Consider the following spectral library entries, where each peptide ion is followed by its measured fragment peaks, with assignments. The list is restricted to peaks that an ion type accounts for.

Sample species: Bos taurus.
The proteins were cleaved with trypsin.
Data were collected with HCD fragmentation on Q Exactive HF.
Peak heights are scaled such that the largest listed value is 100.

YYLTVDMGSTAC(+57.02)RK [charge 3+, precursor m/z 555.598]
[147.113,11] <y1>
[173.128,23] <internal TV-CO>
[183.113,4] <internal TV-H2O>
[187.145,11] <internal LT-CO>
[197.128,20] <internal LT-H2O>
[201.124,13] <internal TV>
[215.138,15] <internal LT>
[249.160,11] <internal YL-CO>
[277.156,7] <internal YL>
[299.139,100] <a2>
[316.151,11] <internal TVD>
[327.133,31] <b2>
[429.237,9] <internal LTVD>
[455.717,6] <y8++>
[513.233,8] <y9++>
[534.277,5] <y4>
[562.763,10] <y10++>
[613.289,10] <y11++>
[635.328,7] <y5>
[669.825,14] <y12++>
[722.366,9] <y6>
[751.361,5] <y13++>
[762.358,4] <y7-NH3>
[779.384,32] <y7>
[910.419,14] <y8>
[1025.453,28] <y9>
[1124.511,8] <y10>
[1225.560,5] <y11>
ID confidence: 0.99